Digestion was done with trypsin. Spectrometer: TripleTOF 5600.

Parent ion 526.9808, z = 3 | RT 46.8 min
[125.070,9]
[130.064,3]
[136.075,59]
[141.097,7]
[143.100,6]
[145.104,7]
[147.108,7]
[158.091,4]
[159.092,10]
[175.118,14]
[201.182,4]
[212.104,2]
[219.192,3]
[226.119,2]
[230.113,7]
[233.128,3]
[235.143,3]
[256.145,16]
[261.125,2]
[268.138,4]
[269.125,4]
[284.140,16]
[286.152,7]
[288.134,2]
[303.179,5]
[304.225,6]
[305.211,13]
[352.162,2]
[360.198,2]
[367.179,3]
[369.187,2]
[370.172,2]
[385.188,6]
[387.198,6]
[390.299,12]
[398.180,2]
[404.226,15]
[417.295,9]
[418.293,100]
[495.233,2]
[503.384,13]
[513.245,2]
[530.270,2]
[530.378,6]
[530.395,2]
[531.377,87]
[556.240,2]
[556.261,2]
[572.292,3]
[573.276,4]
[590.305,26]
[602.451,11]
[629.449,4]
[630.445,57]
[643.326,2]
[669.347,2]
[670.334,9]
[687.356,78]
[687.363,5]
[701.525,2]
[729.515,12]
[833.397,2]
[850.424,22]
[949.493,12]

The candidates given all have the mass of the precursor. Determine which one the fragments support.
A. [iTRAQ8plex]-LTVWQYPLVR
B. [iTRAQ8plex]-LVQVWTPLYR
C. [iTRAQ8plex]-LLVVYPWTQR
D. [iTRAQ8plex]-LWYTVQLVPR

C
b and y ions that find a matching peak: 2 for A, 2 for B, 11 for C and 2 for D.

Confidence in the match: confident, 99%
Peak annotations: {"b1": 418.293, "b2": 531.377, "y5": 687.356, "immonium Y": 136.075, "b3": 630.445, "y4": 590.305, "y6": 850.424, "int. PW": 284.140, "int. PW-CO": 256.145, "y3": 404.226, "y1": 175.118, "a2": 503.384, "tag ion": 305.211, "b4": 729.515, "y7": 949.493, "a1": 390.299, "a3": 602.451, "immonium W": 159.092, "y5-NH3": 670.334, "y2-NH3": 286.152, "int. TQ": 230.113, "y3-NH3": 387.198, "int. PWT": 385.188, "y2": 303.179, "y4-NH3": 573.276, "y1-NH3": 158.091, "y4-H2O": 572.292, "int. YP-CO": 233.128, "int. PWTQ": 513.245, "y5-H2O": 669.347, "y6-NH3": 833.397, "int. YP": 261.125, "a4": 701.525, "int. TQ-H2O": 212.104, "int. WT": 288.134}